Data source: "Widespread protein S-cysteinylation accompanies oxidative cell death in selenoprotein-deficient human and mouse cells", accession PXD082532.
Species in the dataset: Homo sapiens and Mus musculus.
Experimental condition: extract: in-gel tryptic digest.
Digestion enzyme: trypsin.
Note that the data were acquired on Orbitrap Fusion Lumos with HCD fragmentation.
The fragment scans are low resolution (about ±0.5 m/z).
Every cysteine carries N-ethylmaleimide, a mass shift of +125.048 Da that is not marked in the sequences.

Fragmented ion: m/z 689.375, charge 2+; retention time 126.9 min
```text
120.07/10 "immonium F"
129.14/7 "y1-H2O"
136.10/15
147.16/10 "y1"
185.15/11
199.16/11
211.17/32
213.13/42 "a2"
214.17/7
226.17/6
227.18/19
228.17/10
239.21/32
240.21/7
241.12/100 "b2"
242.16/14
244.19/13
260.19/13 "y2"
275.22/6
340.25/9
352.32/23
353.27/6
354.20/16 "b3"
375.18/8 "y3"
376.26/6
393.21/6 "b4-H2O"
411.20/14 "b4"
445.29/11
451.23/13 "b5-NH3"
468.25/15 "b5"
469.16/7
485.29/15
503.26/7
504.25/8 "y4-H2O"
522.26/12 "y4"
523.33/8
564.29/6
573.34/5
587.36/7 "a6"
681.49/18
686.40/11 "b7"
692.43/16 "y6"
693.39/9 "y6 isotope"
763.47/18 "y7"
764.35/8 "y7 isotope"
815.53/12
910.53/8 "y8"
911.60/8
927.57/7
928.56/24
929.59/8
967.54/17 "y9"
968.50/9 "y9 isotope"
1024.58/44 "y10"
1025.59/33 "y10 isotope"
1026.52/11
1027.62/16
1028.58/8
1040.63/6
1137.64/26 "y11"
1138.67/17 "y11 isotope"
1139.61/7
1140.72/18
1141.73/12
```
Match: (+26.02)-VDLGGFAGLFDLK (prob. 85%)
PTMs: an acetaldehyde adduct on the N-terminus
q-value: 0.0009
Measured neutral mass: 1376.735 Da